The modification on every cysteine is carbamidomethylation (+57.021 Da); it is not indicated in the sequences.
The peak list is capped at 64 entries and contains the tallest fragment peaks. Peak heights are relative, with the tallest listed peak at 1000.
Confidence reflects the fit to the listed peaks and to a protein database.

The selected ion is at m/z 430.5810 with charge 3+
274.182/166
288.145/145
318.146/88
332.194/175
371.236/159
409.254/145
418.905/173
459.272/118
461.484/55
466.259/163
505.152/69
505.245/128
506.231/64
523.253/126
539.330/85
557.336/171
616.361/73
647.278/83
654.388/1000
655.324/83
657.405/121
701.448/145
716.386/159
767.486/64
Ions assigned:
274.182 → y(2)
371.236 → y(3)
557.336 → y(5)
654.388 → y(6)
767.486 → y(7)
523.253 → b(5)
539.330 → y(5)-H2O
505.245 → b(5)-H2O
506.231 → b(5)-NH3
716.386 → b(7)-NH3
Candidate sequences:
- QAVSHLPVSPVR - 90%
PTMs: none
Theoretical neutral mass: 1288.7252 Da
Precursor mass error: -3.1 ppm
Share of listed intensity explained: 56%
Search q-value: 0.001
Source protein: SusC-like TonB-dependent receptor (Fjoh_3127, A5FF77)
Neutral mass: 1288.721 Da
Specificity: one end was not made by the enzyme
Residues whose order the peaks leave open: Q1-H5, V8-S9, V11-R12

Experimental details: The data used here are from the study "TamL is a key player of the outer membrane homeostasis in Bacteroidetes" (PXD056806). organism=Flavobacterium johnsoniae. Cleavage enzyme: trypsin. Tandem mass spectra were obtained on timsTOF Pro.